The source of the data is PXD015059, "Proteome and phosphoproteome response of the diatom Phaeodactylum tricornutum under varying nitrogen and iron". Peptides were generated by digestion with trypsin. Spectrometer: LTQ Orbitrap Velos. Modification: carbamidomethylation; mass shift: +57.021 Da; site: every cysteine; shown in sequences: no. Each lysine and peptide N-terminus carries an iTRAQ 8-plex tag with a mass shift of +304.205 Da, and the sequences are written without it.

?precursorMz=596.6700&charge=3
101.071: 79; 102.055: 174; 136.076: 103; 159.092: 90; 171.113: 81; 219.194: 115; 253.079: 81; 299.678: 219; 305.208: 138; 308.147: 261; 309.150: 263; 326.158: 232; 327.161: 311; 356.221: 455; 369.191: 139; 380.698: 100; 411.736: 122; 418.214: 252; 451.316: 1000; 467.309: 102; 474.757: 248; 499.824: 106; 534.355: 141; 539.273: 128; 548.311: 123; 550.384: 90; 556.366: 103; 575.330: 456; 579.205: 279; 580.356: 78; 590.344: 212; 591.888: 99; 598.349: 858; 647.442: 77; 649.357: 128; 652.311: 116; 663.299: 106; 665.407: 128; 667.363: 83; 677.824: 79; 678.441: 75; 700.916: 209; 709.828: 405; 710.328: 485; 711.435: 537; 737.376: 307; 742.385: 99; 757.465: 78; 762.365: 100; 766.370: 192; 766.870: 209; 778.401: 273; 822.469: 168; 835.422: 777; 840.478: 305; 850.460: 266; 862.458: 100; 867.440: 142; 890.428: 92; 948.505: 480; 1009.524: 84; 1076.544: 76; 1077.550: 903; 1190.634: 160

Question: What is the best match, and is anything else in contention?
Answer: GWTEGLQ(+0.98)LM(+15.99)K
Match probability: 0.98

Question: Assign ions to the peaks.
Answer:
| m/z | ion |
|---|---|
| 451.316 | y1+ |
| 1077.550 | b7+ |
| 598.349 | y2+ |
| 835.422 | b5+ |
| 711.435 | y3+ |
| 948.505 | b6+ |
| 575.330 | parent-CH4SO+++ |
| 356.221 | y3++ |
| 840.478 | y4+ |
| 778.401 | b4+ |
| 299.678 | y2++ |
| 102.055 | imm. E |
| 822.469 | y4-H2O+ |
| 1190.634 | b8+ |
| 534.355 | y2-CH4SO+ |
| 649.357 | b3+ |
| 548.311 | b2+ |
| 159.092 | imm. W |
| 171.113 | GL internal |

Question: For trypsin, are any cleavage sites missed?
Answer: None present.

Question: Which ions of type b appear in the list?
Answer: b2, b3, b4, b5, b6, b7 and b8.

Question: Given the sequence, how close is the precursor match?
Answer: Error +7.4 ppm vs. calculated m/z 596.6656.

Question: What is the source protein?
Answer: peptidylprolyl isomerase (PTTT1_LOCUS11318, A0A8J9S2L4), residues 63 to 72.